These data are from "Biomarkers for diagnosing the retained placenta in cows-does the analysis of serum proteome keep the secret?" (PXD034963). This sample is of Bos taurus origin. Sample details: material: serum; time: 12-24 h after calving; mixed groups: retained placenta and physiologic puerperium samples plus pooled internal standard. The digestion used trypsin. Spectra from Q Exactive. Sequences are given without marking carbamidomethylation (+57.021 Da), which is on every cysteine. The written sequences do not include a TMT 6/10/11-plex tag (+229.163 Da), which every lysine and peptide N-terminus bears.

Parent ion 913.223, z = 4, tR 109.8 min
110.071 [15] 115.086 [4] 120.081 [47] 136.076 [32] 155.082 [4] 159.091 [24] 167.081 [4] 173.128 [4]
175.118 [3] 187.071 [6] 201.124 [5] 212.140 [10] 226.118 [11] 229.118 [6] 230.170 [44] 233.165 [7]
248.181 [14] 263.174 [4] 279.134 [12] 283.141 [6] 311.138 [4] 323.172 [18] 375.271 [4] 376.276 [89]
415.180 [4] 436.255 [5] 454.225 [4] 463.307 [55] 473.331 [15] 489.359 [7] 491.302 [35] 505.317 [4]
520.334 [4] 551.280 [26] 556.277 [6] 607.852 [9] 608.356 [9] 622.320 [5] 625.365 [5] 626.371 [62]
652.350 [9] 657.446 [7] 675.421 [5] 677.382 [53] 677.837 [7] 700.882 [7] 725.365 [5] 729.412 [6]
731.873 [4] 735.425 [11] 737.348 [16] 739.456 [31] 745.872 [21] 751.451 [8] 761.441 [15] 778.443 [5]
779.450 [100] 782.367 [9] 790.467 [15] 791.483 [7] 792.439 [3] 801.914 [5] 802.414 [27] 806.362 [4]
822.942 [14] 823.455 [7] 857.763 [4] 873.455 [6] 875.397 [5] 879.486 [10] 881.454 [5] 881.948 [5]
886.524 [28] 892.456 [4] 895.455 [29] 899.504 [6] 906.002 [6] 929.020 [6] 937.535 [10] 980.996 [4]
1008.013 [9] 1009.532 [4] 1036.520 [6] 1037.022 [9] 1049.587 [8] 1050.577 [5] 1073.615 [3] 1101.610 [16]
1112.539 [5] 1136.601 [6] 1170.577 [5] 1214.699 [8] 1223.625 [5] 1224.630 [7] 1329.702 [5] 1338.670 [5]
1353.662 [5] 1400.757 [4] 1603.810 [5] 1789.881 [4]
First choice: DGWHSWLIEHLWPQGPSTVDAAFLWDK
Chance of being right: 99%
Modifications: only the fixed ones; Calculated mass: 3648.8560 Da; Matched intensity: 38%; Species: Bos taurus; Neutral mass: 3648.863 Da; Residues the ladder does not order: D1-H4, S5-L7, P13-Q14, P16-D20
Ion assignments:
y1 376.276
y2 491.302
y3 677.382
y4 790.467
y5 937.535
b4 725.365
b7++ 556.277
b8 1224.630
b9 1353.662
b10++ 745.872
b11 1603.810
b11++ 802.414
b12 1789.881
b12++ 895.455
b14++ 1008.013
b15++ 1036.520
b20+++ 857.763
y14-H2O++ 873.455
b18-NH3++ 1170.577
int. PQG 283.141
imm H 110.071
imm F 120.081
imm W 159.091
tag ion 230.170
b15++ isotope 1037.022